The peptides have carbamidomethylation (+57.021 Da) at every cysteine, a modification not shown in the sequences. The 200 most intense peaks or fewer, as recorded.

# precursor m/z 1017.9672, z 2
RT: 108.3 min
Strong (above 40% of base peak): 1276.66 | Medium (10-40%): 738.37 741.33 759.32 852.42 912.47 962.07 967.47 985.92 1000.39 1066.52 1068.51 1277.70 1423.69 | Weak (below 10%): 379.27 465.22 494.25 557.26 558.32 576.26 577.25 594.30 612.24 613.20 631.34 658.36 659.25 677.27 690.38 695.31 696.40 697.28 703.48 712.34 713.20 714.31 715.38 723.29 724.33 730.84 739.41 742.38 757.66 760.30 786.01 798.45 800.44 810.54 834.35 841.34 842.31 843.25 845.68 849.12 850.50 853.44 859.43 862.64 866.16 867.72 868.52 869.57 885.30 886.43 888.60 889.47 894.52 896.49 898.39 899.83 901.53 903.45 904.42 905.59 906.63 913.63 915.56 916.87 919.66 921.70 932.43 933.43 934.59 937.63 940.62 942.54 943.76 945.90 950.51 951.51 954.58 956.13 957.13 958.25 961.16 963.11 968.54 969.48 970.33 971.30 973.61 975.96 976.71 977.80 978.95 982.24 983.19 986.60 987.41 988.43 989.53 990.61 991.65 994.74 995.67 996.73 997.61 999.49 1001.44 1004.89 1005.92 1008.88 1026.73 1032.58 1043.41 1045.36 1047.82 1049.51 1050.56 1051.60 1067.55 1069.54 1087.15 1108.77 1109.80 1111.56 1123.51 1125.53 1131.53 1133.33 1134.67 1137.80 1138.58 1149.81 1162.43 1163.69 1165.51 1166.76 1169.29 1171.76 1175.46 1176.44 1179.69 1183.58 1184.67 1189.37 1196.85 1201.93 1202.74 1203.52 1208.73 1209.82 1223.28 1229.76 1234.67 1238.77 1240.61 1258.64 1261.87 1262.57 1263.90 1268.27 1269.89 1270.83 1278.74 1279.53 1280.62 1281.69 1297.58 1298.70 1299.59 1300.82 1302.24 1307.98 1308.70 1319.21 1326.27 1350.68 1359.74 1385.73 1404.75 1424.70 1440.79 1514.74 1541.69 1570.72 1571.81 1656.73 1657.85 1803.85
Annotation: 379.27 -> y3 +FGR; 494.25 -> y4 +D; 738.37 -> y6 +PF; 852.42 -> y7 +N; 967.47 -> y8 +D; 1066.52 -> y9 +V; 1179.69 -> y10 +I; 1276.66 -> y11 +P; 1423.69 -> y12 +M[Oxidation]; 712.34 -> y12++; 1570.72 -> y13 +F; 859.43 -> y14++ +F; 612.24 -> b5; 759.32 -> b6 +M[Oxidation]; 969.48 -> b8 +PI; 1068.51 -> b9 +V; 1183.58 -> b10 +D; 1297.58 -> b11 +N; 1656.73 -> b14 +PFD; 1803.85 -> b15 +F; 1258.64 -> y11-H2O; 594.30 -> b5-H2O; 741.33 -> b6-H2O; 951.51 -> b8-H2O; 1050.56 -> b9-H2O; 1165.51 -> b10-H2O; 1279.53 -> b11-H2O; 613.20 -> b5 isotope; 739.41 -> y6 isotope; 742.38 -> b6-H2O isotope; 760.30 -> b6 isotope; 853.44 -> y7 isotope; 968.54 -> y8 isotope; 970.33 -> b8 isotope; 1051.60 -> b9-H2O isotope; 1067.55 -> y9 isotope; 1069.54 -> b9 isotope; 1184.67 -> b10 isotope; 1277.70 -> y11 isotope; 1298.70 -> b11 isotope; 1424.70 -> y12 isotope; 1571.81 -> y13 isotope; 1657.85 -> b14 isotope
Leading candidate: TTDFFM[Oxidation]PIVDNPFDFGR
Match probability: 99%
Next best: none
Modifications: oxidation on M6 | Molecular formula: C94H131N21O28S | Theoretical neutral mass: 2033.9193 Da | Error: +0.3 ppm | Protein: Selenide, water dikinase (selD, P66794) | Taxon: Escherichia coli | Observed mass: 2033.920 Da | Order not fixed by the main ion series: T1-D3, P12-F13, G16-R17

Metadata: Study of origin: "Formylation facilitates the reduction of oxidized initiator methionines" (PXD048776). organism=Escherichia coli. The study asks how formylation or acetylation of initiator methionines affects their oxidation and their enzymatic reduction by methionine sulfoxide reductases. These two runs appear to be in vitro assays of a formylated MobB N-terminal substrate reduced by MsrA or by MsrB. Experimental condition: method: C18 nanoLC, Orbitrap Fusion Lumos, positive mode, DDA CID. Proteins were digested with trypsin. MS/MS fragmentation: CID. The fragment scans are low resolution (about ±0.5 m/z).